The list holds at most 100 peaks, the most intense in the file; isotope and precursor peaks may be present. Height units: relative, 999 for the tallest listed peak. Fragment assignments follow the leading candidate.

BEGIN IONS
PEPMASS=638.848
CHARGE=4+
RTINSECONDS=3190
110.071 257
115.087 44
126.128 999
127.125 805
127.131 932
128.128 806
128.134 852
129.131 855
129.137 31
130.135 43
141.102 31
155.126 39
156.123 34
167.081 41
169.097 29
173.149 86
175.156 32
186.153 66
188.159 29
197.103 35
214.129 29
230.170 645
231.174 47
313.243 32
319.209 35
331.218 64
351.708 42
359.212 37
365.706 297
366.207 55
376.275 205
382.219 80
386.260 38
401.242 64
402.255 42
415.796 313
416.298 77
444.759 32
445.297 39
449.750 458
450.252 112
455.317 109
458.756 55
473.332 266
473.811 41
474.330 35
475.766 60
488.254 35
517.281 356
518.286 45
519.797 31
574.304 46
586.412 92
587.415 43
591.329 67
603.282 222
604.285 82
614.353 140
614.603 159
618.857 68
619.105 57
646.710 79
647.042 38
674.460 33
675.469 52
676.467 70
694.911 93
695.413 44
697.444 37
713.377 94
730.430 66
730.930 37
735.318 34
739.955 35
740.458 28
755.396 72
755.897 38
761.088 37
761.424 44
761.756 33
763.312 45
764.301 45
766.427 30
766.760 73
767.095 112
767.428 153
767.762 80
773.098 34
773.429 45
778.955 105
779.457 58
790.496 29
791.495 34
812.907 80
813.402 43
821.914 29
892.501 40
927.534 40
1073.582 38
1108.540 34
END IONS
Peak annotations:
mz,ion
376.275,y1 +K(+229.16)
473.332,y2 +P
415.796,y3^2 +K(+229.16)
694.911,y9^2
730.430,y10^2 +A
778.955,y11^2 +P
331.218,b1 +(+229.16)-T
402.255,b2 +A
517.281,b3 +D
574.304,b4 +G
365.706,b5^2 +R
455.317,y2-18
713.377,b5-17
449.750,b7-98^2
755.396,b14-98^2
812.907,b15-98^2
614.353,precursor-98^4
230.170,whole tag
126.128,reporter
127.125,reporter
127.131,reporter
128.128,reporter
128.134,reporter
129.131,reporter
129.137,reporter
130.135,reporter
231.174,whole tag+i
366.207,b5^2+i
416.298,y3^2+i
450.252,b7-98^2+i
518.286,b3+i
614.603,precursor-98^4+i
695.413,y9^2+i
730.930,y10^2+i
755.897,b14-98^2+i
779.457,y11^2+i
Top hit: (+229.16)-TADGRVS(+79.97)PAGGTLDDK(+229.16)PK(+229.16)
Chance of being right: 0.99
Could also be: -
Mods: a TMT 6/10/11-plex tag on the N-terminus, phosphorylation on S7, a TMT 6/10/11-plex tag on K16 and a TMT 6/10/11-plex tag on K18; Elemental formula: C98[13C]12H186N26[15N]3O37P; Monoisotopic mass: 2551.3616 Da; Intensity explained: 73%; Protein: HMG box transcription factor BBX (BBX, Q8WY36); Protein's organism: Homo sapiens; Neutral mass: 2551.363 Da

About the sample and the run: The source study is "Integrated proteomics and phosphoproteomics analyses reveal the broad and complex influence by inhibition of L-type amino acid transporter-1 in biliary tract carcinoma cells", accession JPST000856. Organism of origin: Homo sapiens. Sample details: strain: HuCCT1; material: biliary tract cancer cells; extract: IMAC phosphopeptide enrichment. Protease used: trypsin. Instrument of acquisition: Q Exactive.